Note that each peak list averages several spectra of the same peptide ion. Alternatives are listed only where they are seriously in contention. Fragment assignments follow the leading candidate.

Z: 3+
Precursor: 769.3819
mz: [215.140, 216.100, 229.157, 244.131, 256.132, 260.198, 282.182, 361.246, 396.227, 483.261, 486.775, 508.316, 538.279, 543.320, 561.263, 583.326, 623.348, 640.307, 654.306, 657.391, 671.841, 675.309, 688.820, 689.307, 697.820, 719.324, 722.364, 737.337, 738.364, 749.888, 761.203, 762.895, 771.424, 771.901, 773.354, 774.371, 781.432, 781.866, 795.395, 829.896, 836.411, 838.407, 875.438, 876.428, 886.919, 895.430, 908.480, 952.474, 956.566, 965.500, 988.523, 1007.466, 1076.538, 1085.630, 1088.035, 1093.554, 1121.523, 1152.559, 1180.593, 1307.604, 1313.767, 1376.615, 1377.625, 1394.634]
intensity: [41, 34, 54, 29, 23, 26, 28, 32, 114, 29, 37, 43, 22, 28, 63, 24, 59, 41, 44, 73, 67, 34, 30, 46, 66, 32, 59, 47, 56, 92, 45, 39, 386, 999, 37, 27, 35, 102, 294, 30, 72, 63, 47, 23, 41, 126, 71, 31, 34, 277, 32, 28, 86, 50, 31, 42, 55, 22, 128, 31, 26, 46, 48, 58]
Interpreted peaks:
b6	737.337
b7 +V	836.411
b9 +GN	1007.466
b10 +N	1121.523
b10++	561.263
b11 +W	1307.604
b11++	654.306
b12 +S	1394.634
b12++	697.820
b14++ +PA	781.866
b15++ +L	838.407
b16++ +N	895.430
b20++	1088.035
b6-H2O	719.324
b12-H2O	1376.615
b12-H2O++	688.820
b12-NH3++	689.307
b14-NH3++	773.354
b15-NH3++	829.896
b16-NH3++	886.919
internal-SPA	256.132
internal-PAL	282.182
internal-PALN	396.227
b12-H2O 13C	1377.625
Top candidate: FDHHSIVGNNWSPALNISQGL
Estimated confidence: 99%
Elemental formula: C103H152N30O31
Calculated mass: 2305.1240 Da
Matched intensity: 26%

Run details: Sampled organism(s): Escherichia coli. Fragmentation used: HCD.